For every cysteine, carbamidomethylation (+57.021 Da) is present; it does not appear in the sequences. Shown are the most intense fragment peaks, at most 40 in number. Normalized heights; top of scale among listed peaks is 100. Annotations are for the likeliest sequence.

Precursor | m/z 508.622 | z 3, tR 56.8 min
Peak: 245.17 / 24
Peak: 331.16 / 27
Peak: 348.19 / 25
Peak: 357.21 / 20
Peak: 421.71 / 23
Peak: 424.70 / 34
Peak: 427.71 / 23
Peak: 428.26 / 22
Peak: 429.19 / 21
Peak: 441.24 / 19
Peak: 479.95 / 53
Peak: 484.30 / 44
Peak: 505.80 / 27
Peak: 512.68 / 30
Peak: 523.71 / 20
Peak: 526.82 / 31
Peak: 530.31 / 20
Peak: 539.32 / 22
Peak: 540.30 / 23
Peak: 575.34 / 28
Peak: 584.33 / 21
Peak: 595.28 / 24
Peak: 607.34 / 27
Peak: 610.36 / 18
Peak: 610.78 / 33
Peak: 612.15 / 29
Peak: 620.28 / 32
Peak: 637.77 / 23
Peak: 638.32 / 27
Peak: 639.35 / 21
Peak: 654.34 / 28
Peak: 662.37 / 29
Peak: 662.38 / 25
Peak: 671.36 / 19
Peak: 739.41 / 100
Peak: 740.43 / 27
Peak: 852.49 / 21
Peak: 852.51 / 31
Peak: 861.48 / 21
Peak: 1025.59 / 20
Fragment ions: 357.21 -> b4; 526.82 -> y9++; 584.33 -> y10++; 654.34 -> b7-H2O; 662.38 -> y12++; 739.41 -> y6; 852.51 -> y7
Top hit: SLGVDSLITNVLHR, very likely, 90%
Modified residues: none | Chemical formula: C66H114N20O21 | Monoisotopic mass: 1522.8467 Da | Intensity explained: 23% | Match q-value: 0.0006 | Protein match: Nitroreductase domain-containing protein (NEF87_000883, A0ABY6HMR5) | Protein positions: 119-132 | Species: Candidatus Lokiarchaeum | Measured neutral mass: 1522.844 Da | Order taken from the database: S1-L2, G3-V4, S6-L7, T9-R14

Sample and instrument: This one is from Candidatus Lokiarchaeum ossiferum. Conditions of this sample: material: formaldehyde-crosslinked cell lysate; treatment: IgG beads (control); extract: immunoprecipitation, on-bead digest. Digested with trypsin. Instrument for these spectra: timsTOF HT.